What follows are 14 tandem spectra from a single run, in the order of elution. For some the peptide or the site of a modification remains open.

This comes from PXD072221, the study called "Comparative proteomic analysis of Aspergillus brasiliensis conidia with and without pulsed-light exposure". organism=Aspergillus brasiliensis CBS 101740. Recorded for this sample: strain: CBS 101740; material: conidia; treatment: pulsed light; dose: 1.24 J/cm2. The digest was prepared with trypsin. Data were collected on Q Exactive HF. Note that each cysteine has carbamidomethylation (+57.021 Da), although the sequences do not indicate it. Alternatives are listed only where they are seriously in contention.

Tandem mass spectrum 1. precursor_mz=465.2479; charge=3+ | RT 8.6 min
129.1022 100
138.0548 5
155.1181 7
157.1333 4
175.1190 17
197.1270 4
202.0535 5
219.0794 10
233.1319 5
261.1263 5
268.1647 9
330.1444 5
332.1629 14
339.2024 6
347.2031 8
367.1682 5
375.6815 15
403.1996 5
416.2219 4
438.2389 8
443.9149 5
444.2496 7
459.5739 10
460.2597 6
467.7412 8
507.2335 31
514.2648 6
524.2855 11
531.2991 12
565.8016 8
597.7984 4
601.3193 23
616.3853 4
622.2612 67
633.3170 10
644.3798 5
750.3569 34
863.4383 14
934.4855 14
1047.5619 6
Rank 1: no peptide assigned

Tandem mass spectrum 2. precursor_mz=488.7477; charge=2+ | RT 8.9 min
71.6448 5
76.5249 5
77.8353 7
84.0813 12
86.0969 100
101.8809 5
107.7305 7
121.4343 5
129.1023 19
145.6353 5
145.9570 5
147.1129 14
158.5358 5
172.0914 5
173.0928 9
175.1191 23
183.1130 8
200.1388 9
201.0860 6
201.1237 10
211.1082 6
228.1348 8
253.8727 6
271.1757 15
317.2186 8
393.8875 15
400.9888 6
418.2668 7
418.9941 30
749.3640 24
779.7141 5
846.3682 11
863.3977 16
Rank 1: none found

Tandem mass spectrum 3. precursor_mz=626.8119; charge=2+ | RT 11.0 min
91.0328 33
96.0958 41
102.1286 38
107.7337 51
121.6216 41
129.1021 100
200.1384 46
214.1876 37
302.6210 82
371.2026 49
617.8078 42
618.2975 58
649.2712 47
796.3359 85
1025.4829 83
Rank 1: QVTKFEDTER
Match confidence: 80%
Runners-up: something else [20%]
Matched peaks:
| m/z | ion |
|---|---|
| 200.1384 | a2 |
| 617.8078 | parent-H2O++ |
| 618.2975 | parent-NH3++ |
| 649.2712 | y5 |
| 796.3359 | y6 |
| 1025.4829 | y8 |

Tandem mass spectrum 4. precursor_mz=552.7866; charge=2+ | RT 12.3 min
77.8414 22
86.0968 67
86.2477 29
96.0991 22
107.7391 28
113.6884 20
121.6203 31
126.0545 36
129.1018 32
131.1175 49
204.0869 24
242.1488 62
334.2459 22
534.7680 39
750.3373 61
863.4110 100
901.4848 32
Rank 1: QLLHTYSDK
Match confidence: 40%
Runners-up: something else [60%]
Matched peaks:
| m/z | ion |
|---|---|
| 86.0968 | imm(L/I) |
| 129.1018 | y1-H2O |
| 242.1488 | b2 |
| 750.3373 | y6 |
| 863.4110 | y7 |

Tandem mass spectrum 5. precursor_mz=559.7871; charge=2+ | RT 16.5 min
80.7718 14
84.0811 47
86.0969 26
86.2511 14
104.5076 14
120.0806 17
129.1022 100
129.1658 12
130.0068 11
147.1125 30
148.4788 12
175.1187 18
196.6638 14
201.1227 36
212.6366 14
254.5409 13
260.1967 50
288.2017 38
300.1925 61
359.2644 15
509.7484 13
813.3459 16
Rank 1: none found

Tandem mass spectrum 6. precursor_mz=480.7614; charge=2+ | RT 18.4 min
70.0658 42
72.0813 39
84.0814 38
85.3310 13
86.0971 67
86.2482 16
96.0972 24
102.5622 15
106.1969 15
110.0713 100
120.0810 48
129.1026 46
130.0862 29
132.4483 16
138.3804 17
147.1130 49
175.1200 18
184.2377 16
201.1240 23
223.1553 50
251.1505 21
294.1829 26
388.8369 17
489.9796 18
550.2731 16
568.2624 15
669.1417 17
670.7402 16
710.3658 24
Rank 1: HITESVFK
Match confidence: 65%
Runners-up: something else [35%]
Matched peaks:
| m/z | ion |
|---|---|
| 72.0813 | imm(V) |
| 84.0814 | imm(K-NH3) |
| 86.0971 | imm(L/I) |
| 110.0713 | imm(H) |
| 120.0810 | imm(F) |
| 129.1026 | y1-H2O |
| 130.0862 | y1-NH3 |
| 147.1130 | y1 |
| 223.1553 | a2 |
| 251.1505 | b2 |
| 294.1829 | y2 |
| 568.2624 | b5 |
| 710.3658 | y6 |

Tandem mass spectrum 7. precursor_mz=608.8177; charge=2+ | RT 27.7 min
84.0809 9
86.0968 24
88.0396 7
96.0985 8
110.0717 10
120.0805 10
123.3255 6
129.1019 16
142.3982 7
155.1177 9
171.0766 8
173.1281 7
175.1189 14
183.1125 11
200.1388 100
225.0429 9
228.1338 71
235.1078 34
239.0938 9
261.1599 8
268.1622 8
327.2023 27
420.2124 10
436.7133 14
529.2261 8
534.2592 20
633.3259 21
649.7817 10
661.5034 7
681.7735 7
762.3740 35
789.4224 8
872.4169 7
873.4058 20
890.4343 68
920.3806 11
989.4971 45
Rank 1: no peptide assigned

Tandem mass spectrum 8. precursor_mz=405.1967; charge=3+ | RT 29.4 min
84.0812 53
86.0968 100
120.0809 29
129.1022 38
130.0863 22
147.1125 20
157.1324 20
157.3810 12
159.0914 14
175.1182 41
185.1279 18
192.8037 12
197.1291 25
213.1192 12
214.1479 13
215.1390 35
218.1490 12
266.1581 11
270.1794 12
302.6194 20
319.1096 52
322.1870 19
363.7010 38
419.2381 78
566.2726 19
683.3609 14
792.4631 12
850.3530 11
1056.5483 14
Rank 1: no peptide assigned

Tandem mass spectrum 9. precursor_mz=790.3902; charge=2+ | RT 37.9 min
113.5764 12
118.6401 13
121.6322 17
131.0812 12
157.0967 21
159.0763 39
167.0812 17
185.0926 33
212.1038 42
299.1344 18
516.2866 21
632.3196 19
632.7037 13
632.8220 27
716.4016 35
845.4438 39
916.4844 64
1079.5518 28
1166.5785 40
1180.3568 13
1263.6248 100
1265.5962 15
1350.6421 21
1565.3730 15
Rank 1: CRTITAVNGTEAMR
Match confidence: 50%
Runners-up: something else [50%]
Matched peaks:
| m/z | ion |
|---|---|
| 299.1344 | b2-H2O |
| 632.3196 | b5 |
| 916.4844 | b8 |
| 1263.6248 | y12 |

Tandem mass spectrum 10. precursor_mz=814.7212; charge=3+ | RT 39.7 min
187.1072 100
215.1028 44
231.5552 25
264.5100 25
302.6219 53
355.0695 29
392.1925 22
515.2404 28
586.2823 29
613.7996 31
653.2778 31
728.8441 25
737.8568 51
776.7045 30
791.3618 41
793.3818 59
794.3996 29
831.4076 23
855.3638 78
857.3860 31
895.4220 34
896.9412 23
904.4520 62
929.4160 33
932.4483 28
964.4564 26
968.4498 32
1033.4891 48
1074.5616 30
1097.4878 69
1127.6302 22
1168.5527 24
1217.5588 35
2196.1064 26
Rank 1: DVGDKAGSVTDTAKEITTGGM(ox)NMK
Match confidence: 75%
Runners-up: DVGDKAGSVTDTAKEITTGGMNM(ox)K [15%]
Positional isomers that this scan does not fully resolve.
Matched peaks under the best match:
| m/z | ion |
|---|---|
| 187.1072 | a2 |
| 215.1028 | b2 |
| 392.1925 | y3 |
| 515.2404 | b5 |
| 586.2823 | b6 |
| 653.2778 | y6 |
| 728.8441 | b15-H2O++ |
| 737.8568 | b15++ |
| 793.3818 | parent-CH4SO+++ |
| 794.3996 | b16++ |
| 855.3638 | y8 |
| 904.4520 | y9-CH4SO |
| 964.4564 | y19++ |
| 968.4498 | y9 |
| 1033.4891 | y10-CH4SO |
| 1097.4878 | y10 |
| 1217.5588 | b13 |

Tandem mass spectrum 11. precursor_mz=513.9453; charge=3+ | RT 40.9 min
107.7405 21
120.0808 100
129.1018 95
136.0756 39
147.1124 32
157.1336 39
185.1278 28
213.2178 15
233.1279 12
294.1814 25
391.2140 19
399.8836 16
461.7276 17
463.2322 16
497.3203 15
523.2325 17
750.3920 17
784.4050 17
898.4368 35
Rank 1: IASELKNFGNTAFK
Match confidence: 90%
Runners-up: none close
Matched intensity: 64% | Residues whose order the peaks leave open: I1-A2, S3-K6, F8-A12
Matched peaks:
| m/z | ion |
|---|---|
| 120.0808 | imm(F) |
| 129.1018 | y1-H2O |
| 147.1124 | y1 |
| 157.1336 | a2 |
| 185.1278 | b2 |
| 294.1814 | y2 |
| 784.4050 | y7 |
| 898.4368 | y8 |

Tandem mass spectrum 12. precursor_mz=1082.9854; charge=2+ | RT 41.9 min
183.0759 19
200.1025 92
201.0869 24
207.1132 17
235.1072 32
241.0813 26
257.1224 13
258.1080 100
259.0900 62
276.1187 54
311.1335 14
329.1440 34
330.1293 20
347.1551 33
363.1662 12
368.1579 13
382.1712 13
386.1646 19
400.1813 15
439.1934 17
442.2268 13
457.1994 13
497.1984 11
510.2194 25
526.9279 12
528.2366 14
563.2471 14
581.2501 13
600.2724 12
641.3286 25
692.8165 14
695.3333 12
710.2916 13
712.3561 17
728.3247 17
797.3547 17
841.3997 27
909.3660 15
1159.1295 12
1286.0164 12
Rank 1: LAEQQAAETQEGAGAEAYAQE
Match confidence: 90%
Runners-up: none close
Matched intensity: 77% | Residues whose order the peaks leave open: L1-Q4, Q5-A6, T9-A15, Q20-E21
Matched peaks:
| m/z | ion |
|---|---|
| 183.0759 | internal AE-H2O |
| 200.1025 | internal QA |
| 201.0869 | internal AE |
| 207.1132 | internal AY-CO |
| 235.1072 | internal AY |
| 257.1224 | internal QQ |
| 258.1080 | y2-H2O |
| 259.0900 | y2-NH3 |
| 276.1187 | y2 |
| 329.1440 | y3-H2O |
| 330.1293 | y3-NH3 |
| 347.1551 | y3 |
| 363.1662 | internal YAQ |
| 386.1646 | internal EQQ |
| 400.1813 | internal QAAE |
| 442.2268 | b4 |
| 457.1994 | internal AEQQ |
| 510.2194 | y4 |
| 563.2471 | y5-H2O |
| 581.2501 | y5 |
| 641.3286 | b6 |
| 695.3333 | b7-NH3 |
| 710.2916 | y6 |
| 712.3561 | b7 |
| 841.3997 | b8 |

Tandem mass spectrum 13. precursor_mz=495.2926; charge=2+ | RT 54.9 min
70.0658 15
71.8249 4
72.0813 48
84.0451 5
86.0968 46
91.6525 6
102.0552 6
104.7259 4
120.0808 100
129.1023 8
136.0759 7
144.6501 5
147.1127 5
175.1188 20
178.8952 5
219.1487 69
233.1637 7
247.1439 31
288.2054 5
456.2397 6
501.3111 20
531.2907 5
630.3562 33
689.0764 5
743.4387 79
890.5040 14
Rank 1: VFTPEKLR
Match confidence: 55%
Runners-up: something else [45%]
Matched peaks:
| m/z | ion |
|---|---|
| 70.0658 | imm(P) |
| 72.0813 | imm(V) |
| 84.0451 | imm(E-H2O) |
| 86.0968 | imm(L/I) |
| 102.0552 | imm(E) |
| 120.0808 | imm(F) |
| 175.1188 | y1 |
| 219.1487 | a2 |
| 247.1439 | b2 |
| 288.2054 | y2 |
| 743.4387 | y6 |
| 890.5040 | y7 |

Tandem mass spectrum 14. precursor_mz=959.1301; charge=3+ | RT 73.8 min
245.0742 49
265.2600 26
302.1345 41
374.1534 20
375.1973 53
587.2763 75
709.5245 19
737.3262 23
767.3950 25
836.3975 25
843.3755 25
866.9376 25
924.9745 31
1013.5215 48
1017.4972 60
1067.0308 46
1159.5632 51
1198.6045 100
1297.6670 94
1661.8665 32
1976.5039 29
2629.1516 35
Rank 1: unidentified